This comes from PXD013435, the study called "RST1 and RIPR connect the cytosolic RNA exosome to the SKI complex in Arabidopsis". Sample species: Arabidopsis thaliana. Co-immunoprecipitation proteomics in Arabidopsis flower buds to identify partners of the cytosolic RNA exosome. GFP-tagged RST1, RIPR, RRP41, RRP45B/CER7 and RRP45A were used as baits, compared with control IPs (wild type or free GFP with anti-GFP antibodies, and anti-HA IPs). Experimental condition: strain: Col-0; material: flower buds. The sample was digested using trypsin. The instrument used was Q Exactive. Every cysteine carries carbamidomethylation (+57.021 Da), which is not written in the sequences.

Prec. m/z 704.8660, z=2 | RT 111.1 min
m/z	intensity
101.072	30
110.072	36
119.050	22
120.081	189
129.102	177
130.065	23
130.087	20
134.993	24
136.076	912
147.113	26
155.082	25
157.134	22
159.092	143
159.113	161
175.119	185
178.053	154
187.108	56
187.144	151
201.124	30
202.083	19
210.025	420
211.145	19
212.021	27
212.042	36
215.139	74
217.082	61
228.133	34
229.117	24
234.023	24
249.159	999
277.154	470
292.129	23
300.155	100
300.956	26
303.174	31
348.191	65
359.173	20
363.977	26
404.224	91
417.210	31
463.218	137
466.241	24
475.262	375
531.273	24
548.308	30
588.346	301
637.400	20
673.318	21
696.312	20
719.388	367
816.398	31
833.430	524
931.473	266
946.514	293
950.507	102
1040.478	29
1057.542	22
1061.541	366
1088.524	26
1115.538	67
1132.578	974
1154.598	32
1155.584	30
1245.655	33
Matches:
- YLADLNMIATQR: 0.99
Mods: none | Theoretical neutral mass: 1407.7180 Da | Mass error: -0.4 ppm | Bond coverage: 11 of 11 | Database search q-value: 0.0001 | Observed mass: 1407.717 Da | Stretches of unproven order: none
Assignments:
ion	m/z
y1	175.119
y2	303.174
y3	404.224
y4	475.262
y5	588.346
y6	719.388
y7	833.430
y8	946.514
y9	1061.541
y9²⁺	531.273
y10	1132.578
y11	1245.655
b2	277.154
b3	348.191
b4	463.218
y7-NH3	816.398
b6-NH3	673.318
a2	249.159
int DL-CO	201.124
int LN	228.133
int DL	229.117
int LAD	300.155
int LNM	359.173
Imm-Q	101.072
Imm-Y	136.076